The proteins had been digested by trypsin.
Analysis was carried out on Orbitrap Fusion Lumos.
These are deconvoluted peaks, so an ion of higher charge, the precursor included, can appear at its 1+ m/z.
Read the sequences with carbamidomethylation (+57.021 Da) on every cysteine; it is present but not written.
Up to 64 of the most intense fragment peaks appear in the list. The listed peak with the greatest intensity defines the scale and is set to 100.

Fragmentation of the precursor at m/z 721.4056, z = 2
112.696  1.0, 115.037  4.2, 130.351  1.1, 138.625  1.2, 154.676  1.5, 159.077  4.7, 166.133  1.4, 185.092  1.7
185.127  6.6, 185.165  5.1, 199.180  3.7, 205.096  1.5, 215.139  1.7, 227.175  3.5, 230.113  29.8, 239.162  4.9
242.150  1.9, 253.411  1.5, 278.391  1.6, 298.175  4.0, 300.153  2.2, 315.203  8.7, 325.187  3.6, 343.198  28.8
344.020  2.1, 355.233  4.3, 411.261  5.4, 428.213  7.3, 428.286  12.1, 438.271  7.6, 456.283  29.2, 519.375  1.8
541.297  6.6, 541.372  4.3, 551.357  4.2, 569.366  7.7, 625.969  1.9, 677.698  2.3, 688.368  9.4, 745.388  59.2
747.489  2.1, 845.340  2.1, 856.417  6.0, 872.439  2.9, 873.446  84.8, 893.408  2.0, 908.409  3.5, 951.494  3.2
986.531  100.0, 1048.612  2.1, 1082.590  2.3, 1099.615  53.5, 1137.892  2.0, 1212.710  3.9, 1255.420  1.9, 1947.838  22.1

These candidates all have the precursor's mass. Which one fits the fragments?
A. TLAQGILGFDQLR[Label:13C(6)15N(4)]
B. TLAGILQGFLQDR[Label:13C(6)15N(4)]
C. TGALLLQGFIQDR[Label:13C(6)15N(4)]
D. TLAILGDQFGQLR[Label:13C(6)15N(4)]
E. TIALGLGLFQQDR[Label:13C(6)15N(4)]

Answer: C, TGALLLQGFIQDR[Label:13C(6)15N(4)]. Matching the b and y ions to the spectrum gives 5 for A, 13 for B, 15 for C, 4 for D and 8 for E.

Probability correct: 99%
Identified fragments: 159.077 (b2), 185.127 (y1), 199.180 (int LL-28), 205.096 (int GF), 227.175 (int LL), 230.113 (b3), 242.150 (int LQ), 300.153 (y2), 315.203 (a4), 325.187 (b4-18), 343.198 (b4), 355.233 (int LLQ), 428.213 (y3), 428.286 (a5), 438.271 (b5-18), 456.283 (b5), 541.297 (y4), 541.372 (a6), 551.357 (b6-18), 569.366 (b6), 688.368 (y5), 745.388 (y6), 856.417 (y7-17), 873.446 (y7), 986.531 (y8), 1082.590 (y9-17), 1099.615 (y9), 1212.710 (y10)